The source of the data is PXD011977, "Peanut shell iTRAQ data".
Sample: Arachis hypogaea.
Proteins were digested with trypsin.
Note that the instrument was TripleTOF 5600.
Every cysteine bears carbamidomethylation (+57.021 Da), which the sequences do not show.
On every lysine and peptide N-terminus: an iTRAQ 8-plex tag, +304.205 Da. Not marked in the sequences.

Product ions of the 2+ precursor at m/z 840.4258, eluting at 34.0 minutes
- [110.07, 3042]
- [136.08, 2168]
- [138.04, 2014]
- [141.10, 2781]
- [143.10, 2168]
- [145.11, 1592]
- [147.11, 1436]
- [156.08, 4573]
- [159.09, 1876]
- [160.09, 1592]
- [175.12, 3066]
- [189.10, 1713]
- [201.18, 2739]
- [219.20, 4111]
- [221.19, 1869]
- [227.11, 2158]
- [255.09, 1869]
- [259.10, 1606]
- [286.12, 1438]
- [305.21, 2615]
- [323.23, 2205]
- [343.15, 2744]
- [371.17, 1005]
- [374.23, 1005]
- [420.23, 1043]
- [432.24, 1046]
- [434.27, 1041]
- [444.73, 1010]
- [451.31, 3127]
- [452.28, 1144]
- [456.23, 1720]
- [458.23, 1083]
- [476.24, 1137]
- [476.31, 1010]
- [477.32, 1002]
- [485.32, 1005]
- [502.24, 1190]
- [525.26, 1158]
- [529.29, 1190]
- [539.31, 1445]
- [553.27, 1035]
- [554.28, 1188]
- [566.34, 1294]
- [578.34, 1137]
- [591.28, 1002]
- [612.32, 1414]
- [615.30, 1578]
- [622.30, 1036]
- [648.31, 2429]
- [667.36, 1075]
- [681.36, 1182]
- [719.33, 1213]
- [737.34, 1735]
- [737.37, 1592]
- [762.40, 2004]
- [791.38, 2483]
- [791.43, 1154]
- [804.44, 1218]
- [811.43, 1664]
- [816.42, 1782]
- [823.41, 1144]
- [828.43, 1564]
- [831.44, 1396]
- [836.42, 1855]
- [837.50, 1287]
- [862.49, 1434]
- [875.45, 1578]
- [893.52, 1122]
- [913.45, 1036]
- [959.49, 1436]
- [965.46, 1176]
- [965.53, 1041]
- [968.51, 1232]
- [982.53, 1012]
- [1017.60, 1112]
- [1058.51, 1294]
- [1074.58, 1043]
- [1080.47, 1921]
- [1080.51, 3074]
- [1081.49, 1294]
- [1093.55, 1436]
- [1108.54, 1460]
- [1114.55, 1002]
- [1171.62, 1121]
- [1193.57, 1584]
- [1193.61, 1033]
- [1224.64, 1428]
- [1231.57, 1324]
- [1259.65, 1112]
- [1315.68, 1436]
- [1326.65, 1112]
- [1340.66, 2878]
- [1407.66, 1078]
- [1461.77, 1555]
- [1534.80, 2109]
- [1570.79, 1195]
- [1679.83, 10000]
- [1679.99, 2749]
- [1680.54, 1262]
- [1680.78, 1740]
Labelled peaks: 156.08 (y1+), 227.11 (y2+), 1058.51 (y9+), 737.37 (b4+), 836.42 (b5+), 965.46 (b6+), 1080.51 (b7+), 1193.57 (b8+), 1340.66 (b9+), 110.07 (immonium H), 305.21 (whole tag)
Candidate: ESTDVEDLFIAH 90%
Molecular formula: C67[13C]7H114N17[15N]O26 | Theoretical neutral mass: 1678.8357 Da | Precursor mass error: +0.8 ppm | Matched intensity: 15% | Backbone bonds with an ion: 9 of 11 | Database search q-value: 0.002 | Neutral mass: 1678.837 Da | Termini: one end was not made by the enzyme | Stretches of unproven order: E1-T3